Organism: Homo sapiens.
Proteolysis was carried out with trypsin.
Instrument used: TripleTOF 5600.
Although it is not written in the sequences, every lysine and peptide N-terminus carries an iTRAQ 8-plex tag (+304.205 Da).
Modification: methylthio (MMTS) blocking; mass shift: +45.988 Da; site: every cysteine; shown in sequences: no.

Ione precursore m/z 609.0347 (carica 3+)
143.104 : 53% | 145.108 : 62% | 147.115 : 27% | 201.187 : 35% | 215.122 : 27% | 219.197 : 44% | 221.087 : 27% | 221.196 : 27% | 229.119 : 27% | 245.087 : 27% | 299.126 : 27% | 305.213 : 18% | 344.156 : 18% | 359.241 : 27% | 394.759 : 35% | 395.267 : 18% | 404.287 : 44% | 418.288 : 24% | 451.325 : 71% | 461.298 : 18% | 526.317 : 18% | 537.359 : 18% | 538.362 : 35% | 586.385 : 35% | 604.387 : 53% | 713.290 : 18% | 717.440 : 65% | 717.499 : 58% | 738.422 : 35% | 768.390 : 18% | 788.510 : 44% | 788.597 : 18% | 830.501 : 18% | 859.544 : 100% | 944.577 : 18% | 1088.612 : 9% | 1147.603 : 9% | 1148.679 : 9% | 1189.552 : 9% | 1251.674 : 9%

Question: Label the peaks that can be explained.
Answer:
- y1, 451.325
- y4, 738.422
- b1, 404.287
- b3, 604.387
- b5, 788.510
- b6, 859.544
- b3-18, 586.385

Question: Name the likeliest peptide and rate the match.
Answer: VSILAAIDEASK
Match probability: 99%
Could also be: -